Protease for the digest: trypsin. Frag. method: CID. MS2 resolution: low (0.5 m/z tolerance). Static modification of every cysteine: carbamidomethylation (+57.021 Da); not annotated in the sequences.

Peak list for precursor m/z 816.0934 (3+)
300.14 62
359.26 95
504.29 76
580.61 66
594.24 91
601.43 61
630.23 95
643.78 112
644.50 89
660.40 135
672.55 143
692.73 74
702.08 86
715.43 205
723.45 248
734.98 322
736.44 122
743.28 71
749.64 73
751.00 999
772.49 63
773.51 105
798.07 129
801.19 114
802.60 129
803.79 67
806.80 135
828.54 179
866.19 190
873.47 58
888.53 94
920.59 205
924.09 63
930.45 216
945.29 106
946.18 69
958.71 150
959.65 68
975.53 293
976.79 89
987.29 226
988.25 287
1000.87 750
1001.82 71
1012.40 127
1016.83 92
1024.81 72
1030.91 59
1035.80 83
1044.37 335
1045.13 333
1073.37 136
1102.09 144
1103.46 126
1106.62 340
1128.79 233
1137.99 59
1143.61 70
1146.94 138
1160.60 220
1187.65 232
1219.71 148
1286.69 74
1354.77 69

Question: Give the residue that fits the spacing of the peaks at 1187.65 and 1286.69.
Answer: Between the peaks lies a gap of 99.04, matching valine (V), for which the residue mass is 99.07.

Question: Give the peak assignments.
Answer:
359.26,y3 +GFK(+8)
601.43,y5 +EL
715.43,y6 +N
828.54,y7 +L
975.53,y8 +F
1160.60,y10 +GQ
773.51,y20(3+)
660.40,b7
1187.65,b11
594.24,b11(2+)
1286.69,b12 +V
643.78,b12(2+)
672.55,b13(2+) +G
736.44,b14(2+) +Q
988.25,b18(2+)
1044.37,b19(2+) +L
1073.37,b20(2+) +G
1146.94,b21(2+) +F
1143.61,y10-NH3
920.59,b9-NH3
1035.80,b19-H2O(2+)
1103.46,y19(2+) or y9

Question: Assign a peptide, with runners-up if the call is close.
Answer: AGLLAHPNYSYVGQFLNELGFK(+8)
Match confidence: 0.99

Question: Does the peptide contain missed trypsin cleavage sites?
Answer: No missed sites.

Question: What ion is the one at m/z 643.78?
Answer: Peak m/z 643.78 -> b12(2+): the first 12 residues (AGLLAHPNYSYV), charge 2+.

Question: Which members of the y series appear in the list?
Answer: y3, y5, y6, y7, y8, y10 and y20.